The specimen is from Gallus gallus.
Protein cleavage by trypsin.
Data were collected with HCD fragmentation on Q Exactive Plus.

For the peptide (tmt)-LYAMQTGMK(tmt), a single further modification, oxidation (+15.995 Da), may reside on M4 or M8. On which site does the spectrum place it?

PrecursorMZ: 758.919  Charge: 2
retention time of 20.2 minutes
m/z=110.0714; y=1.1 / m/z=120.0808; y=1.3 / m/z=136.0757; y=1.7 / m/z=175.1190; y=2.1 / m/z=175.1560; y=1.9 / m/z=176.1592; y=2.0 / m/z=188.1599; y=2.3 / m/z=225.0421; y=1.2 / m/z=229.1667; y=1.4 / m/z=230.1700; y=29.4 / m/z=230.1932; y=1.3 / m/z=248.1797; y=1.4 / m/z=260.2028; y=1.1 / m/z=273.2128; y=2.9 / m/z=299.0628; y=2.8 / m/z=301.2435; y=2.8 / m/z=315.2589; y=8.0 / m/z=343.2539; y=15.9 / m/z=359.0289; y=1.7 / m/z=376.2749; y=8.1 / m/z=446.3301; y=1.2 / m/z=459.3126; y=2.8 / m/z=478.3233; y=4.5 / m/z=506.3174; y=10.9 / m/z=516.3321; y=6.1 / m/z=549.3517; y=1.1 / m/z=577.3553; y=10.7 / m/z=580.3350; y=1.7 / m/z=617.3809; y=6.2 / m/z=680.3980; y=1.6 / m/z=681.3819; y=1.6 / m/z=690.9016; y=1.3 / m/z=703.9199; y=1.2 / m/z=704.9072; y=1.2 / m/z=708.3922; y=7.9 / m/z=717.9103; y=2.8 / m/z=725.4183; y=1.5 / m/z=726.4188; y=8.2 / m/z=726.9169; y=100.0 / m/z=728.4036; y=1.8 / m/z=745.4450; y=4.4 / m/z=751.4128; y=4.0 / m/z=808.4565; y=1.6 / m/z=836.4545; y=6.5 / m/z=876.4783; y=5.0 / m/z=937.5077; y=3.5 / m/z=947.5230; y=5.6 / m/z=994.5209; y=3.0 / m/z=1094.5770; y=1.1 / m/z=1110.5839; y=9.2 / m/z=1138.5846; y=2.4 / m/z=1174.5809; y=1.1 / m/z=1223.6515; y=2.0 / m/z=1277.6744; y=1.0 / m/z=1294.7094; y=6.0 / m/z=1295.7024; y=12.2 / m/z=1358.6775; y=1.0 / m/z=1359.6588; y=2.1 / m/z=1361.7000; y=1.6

Compatible with b4 at 708.3922, b5 at 836.4545 and b6 at 937.5077: M8. Not compatible: M4. Site assignment: M8 ((tmt)-LYAMQTGM(ox)K(tmt)).

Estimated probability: 0.99
Annotation: Imm-Y (136.0757), whole tag (230.1700), a1 (315.2589), b1 (343.2539), y1 (376.2749), y2-CH4SO (459.3126), a2 (478.3233), b2 (506.3174), y3-CH4SO (516.3321), b3 (577.3553), y3 (580.3350), y4-CH4SO (617.3809), a4 (680.3980), y4 (681.3819), b4 (708.3922), prec-CH4SO++ (726.9169), y5-CH4SO (745.4450), a5 (808.4565), b5 (836.4545), y6-CH4SO (876.4783), b6 (937.5077), y7-CH4SO (947.5230), b7 (994.5209), y8-CH4SO (1110.5839), y8 (1174.5809)